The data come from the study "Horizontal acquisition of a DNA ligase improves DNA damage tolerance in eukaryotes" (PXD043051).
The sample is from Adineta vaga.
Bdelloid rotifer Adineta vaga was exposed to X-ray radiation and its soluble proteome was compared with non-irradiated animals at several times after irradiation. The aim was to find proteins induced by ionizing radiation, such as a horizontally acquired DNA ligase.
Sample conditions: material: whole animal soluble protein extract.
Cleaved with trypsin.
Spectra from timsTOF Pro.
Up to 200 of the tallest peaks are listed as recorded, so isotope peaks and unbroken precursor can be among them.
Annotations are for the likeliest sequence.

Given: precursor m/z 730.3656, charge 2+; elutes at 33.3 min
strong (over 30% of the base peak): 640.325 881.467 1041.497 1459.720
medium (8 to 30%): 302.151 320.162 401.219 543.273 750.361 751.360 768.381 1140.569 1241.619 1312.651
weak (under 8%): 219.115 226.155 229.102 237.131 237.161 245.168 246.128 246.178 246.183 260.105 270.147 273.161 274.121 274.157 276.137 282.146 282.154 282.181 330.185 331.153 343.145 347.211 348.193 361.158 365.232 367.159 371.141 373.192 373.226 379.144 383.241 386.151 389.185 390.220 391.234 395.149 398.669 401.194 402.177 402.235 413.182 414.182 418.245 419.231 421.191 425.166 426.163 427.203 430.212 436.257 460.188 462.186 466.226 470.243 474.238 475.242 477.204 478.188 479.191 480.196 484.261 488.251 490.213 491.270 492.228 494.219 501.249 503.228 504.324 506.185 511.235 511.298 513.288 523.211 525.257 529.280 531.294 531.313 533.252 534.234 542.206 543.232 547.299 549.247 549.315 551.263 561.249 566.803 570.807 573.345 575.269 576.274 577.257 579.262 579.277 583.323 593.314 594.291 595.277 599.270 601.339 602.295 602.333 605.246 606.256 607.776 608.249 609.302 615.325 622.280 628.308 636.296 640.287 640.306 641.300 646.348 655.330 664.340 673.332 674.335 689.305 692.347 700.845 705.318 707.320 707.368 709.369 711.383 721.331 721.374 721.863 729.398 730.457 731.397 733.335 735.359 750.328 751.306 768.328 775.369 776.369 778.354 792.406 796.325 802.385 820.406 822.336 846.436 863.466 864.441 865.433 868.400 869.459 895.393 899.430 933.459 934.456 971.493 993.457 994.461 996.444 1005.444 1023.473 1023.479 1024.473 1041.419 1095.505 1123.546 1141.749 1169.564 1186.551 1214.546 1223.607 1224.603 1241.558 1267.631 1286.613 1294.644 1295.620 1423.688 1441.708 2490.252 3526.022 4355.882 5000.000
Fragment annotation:
246.183 → y2+
383.241 → y3+
543.273 → y4+
640.325 → y5+
768.381 → y6+
881.467 → y7+
1041.497 → y8+
1140.569 → y9+
1241.619 → y10+
1312.651 → y11+
219.115 → b2+
320.162 → b3+
419.231 → b4+
579.262 → b5+
692.347 → b6+
820.406 → b7+
1214.546 → b10+
607.776 → b10++
365.232 → y3-H2O+
864.441 → y7-NH3+
1024.473 → y8-NH3+
1123.546 → y9-NH3+
1223.607 → y10-H2O+
1294.644 → y11-H2O+
302.151 → b3-H2O+
401.219 → b4-H2O+
561.249 → b5-H2O+
599.270 → b10-NH3++
1295.620 → b11-H2O+
391.234 → a4+
551.263 → a5+
792.406 → a7+
1186.551 → a10+
1459.720 → precursor+
246.128 → internal-C(cam)I-CO
260.105 → internal-VC(cam)
274.121 → internal-C(cam)I
343.145 → internal-TVC(cam)-H2O
361.158 → internal-TVC(cam)
373.192 → internal-VC(cam)I
386.151 → internal-QPC(cam)
395.149 → internal-PC(cam)H
474.238 → internal-TVC(cam)I
494.219 → internal-PC(cam)HV
501.249 → internal-VC(cam)IQ
523.211 → internal-QPC(cam)H
1224.603 → y10-H2O+ isotope
Rank 1: FATVC(cam)IQPC(cam)HVK 99%
Chemical formula: C64H102N18O17S2 | Share of listed intensity explained: 64% | Bonds covered: 10 of 11